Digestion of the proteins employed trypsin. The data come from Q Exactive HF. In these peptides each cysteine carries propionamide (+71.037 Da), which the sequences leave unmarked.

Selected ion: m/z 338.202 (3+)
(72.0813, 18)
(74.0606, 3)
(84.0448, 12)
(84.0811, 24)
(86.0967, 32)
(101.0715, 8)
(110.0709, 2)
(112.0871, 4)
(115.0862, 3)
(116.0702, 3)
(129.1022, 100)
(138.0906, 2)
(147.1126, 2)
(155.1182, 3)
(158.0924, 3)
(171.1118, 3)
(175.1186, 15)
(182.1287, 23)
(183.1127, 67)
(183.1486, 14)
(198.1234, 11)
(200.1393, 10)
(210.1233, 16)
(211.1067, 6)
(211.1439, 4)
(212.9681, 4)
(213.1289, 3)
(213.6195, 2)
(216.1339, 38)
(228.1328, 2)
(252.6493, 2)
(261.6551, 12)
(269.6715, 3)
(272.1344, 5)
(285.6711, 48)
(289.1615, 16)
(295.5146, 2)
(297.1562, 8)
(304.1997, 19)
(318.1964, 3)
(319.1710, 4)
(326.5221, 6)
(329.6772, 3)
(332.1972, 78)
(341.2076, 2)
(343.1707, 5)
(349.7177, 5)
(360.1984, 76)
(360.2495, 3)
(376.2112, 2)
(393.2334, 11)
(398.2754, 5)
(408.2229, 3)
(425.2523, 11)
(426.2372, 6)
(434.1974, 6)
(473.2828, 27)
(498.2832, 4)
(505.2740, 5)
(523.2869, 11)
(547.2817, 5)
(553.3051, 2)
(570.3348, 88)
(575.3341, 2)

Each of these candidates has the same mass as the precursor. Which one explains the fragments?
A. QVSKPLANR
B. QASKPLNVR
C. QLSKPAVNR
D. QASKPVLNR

Best fit: A
b and y ion matches: 9 for A, 1 for B, 2 for C and 2 for D.

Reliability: very strong
Annotation: 72.0813 imm V | 84.0448 imm Q-NH3 | 84.0811 imm K-NH3 | 86.0967 imm L/I | 101.0715 a1 | 112.0871 imm R-NH3 | 158.0924 y1-NH3 | 175.1186 y1 | 183.1486 int PL-CO | 198.1234 int SK-H2O | 200.1393 a2 | 210.1233 b2-H2O | 211.1067 b2-NH3 | 211.1439 int PL | 213.1289 b4-H2O²⁺ | 213.6195 b4-NH3²⁺ | 216.1339 int SK | 228.1328 b2 | 261.6551 b5-H2O²⁺ | 272.1344 y2-NH3 | 285.6711 y5²⁺ | 289.1615 y2 | 295.5146 y8³⁺ | 297.1562 b3-H2O | 318.1964 b6-H2O²⁺ | 332.1972 p-H2O³⁺ | 341.2076 y6-NH3²⁺ | 343.1707 y3-NH3 | 349.7177 y6²⁺ | 360.1984 y3 | 393.2334 y7²⁺ | 425.2523 b4-H2O | 426.2372 b4-NH3 | 473.2828 y4 | 523.2869 b5-NH3 | 553.3051 y5-NH3 | 570.3348 y5